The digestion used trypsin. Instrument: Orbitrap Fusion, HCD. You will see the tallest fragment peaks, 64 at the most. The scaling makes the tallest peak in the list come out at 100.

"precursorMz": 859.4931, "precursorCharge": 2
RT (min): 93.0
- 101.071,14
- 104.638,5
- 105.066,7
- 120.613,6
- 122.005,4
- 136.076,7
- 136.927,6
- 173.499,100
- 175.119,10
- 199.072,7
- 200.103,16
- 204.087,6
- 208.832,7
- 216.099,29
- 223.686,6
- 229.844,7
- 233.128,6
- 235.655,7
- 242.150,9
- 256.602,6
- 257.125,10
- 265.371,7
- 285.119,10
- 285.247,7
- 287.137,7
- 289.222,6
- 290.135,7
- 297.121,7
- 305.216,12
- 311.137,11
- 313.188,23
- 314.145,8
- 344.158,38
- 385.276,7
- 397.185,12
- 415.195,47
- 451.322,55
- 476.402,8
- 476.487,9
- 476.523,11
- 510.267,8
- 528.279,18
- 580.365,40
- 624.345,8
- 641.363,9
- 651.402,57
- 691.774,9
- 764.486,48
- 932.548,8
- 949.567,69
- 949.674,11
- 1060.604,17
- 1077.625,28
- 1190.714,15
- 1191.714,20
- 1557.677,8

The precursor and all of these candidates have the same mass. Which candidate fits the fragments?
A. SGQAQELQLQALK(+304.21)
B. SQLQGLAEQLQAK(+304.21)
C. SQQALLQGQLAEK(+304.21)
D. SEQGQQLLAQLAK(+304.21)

C, peptide SQQALLQGQLAEK(+304.21). Count the b and y ions that match: 2 for A, 2 for B, 12 for C and 1 for D.

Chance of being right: 0.99
Ions assigned:
| m/z | ion |
|---|---|
| 451.322 | y1 |
| 580.365 | y2 |
| 651.402 | y3 |
| 764.486 | y4 |
| 949.567 | y6 |
| 1077.625 | y7 |
| 1190.714 | y8 |
| 216.099 | b2 |
| 344.158 | b3 |
| 415.195 | b4 |
| 528.279 | b5 |
| 641.363 | b6 |
| 932.548 | y6-17 |
| 1060.604 | y7-17 |
| 199.072 | b2-17 |
| 397.185 | b4-18 |
| 510.267 | b5-18 |
| 200.103 | internal-QA |
| 242.150 | internal-LQ |
| 257.125 | internal-QQ |
| 313.188 | internal-QAL |
| 314.145 | internal-QGQ |
| 101.071 | imm(Q) |
| 305.216 | tag ion |
| 1191.714 | y8 isotope |